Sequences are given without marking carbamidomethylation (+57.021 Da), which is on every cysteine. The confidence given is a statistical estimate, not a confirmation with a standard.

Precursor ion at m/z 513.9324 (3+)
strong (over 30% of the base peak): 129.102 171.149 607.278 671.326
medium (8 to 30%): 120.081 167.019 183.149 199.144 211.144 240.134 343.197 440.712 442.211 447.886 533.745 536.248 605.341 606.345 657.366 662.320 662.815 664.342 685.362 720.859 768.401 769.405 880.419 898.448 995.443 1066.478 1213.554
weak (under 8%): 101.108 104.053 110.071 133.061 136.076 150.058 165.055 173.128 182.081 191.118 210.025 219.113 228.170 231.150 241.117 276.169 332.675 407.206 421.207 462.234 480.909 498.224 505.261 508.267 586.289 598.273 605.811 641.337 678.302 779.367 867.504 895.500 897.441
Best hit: VVKFADTDKERTM
Assignment confidence: 99%
Precursor error: -0.6 ppm
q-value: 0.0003
Protein's organism: Homo sapiens
Peak identities: 101.108: K immonium; 104.053: M immonium; 120.081: F immonium; 150.058: y1; 171.149: a2; 191.118: internal-FA-CO; 199.144: b2; 219.113: internal-FA; 228.170: internal-VK; 276.169: internal-KF; 332.675: y5^2+; 407.206: y3; 440.712: y7^2+; 447.886: y11^3+; 462.234: internal-KFAD; 480.909: y12^3+; 498.224: y8^2+; 533.745: y9^2+; 536.248: y4; 598.273: y10-H2O^2+; 607.278: y10^2+; 662.320: y11-H2O^2+; 662.815: y11-NH3^2+; 664.342: y5; 671.326: y11^2+; 720.859: y12^2+; 779.367: y6; 880.419: y7; 995.443: y8; 1066.478: y9; 1213.554: y10

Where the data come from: The sample is from Homo sapiens. Sample conditions: material: prefrontal cortex, sarkosyl-insoluble filament extract; clinical group: FTLD-TDP type C; extract: sarkosyl-insoluble, chymotrypsin digest; fraction: 2. Digestion enzyme: chymotrypsin. Instrument: Q Exactive Plus, HCD.